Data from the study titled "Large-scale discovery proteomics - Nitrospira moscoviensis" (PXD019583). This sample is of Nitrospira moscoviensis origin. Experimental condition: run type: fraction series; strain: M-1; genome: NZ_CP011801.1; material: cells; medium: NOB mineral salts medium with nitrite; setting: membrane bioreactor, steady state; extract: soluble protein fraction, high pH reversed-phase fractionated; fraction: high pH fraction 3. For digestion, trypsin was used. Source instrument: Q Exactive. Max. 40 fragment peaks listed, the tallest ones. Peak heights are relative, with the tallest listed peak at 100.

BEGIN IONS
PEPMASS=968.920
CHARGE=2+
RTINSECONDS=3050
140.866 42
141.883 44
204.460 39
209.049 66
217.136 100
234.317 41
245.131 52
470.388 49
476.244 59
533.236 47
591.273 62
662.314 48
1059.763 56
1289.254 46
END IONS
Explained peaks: 476.244 y5, 591.273 y6, 662.314 y7, 245.131 b2, 217.136 a2
Matches:
#1 MIQNYTYM(+15.99)DVADNSGAK	0.85
Calculated mass: 1935.8343 Da
Explained intensity: 43%
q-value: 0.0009
From protein: Large ribosomal subunit protein uL14 (rplN, A0A0K2G9V3)
Residues: 1-17
Species: Nitrospira moscoviensis
Measured neutral mass: 1935.825 Da
Residues whose order the peaks leave open: M1-I2, Q3-V10, N13-K17